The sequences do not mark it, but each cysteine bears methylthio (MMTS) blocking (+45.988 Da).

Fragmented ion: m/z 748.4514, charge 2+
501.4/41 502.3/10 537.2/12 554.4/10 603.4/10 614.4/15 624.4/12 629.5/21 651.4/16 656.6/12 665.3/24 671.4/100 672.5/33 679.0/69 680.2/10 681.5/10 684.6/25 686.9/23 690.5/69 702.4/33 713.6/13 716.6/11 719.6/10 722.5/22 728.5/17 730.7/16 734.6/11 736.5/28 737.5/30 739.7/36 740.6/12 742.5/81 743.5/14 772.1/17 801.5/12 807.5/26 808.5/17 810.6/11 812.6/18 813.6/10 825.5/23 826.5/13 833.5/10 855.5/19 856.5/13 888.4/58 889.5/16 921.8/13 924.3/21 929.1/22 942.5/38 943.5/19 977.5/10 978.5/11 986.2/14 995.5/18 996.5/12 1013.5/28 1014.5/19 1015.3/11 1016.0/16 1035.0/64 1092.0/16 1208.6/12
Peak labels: 501.4 y4, 502.3 y4 13C, 537.2 b6-NH3, 554.4 b6, 614.4 y5, 624.4 b7-NH3, 656.6 y13(2+), 671.4 y6, 672.5 y6 13C, 736.5 b8-H2O, 739.7 p-H2O(2+), 742.5 y7, 743.5 y7 13C, 807.5 b9-H2O, 825.5 b9, 826.5 b9 13C, 855.5 y8, 856.5 y8 13C, 942.5 y9, 943.5 y9 13C, 977.5 b11-H2O, 978.5 b11-NH3, 995.5 b11, 996.5 b11 13C, 1013.5 y10, 1014.5 y10 13C
Likeliest peptide: ALLNAASIAGLNVLR
How sure: very strong
Theoretical neutral mass: 1494.8882 Da
Error: +0.0 ppm
Share of listed intensity explained: 45%
Measured neutral mass: 1494.888 Da
Order taken from the database: A1-L2, L3-A5, N12-R15

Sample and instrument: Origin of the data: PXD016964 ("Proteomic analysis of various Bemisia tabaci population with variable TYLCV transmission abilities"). The biological source of the sample is Bemisia tabaci. Sample details: material: whole adult insects; medium: cotton seedlings. Protein cleavage by trypsin. Acquired on LTQ Orbitrap Velos. Fragment masses are of low resolution, good to about 0.5 m/z.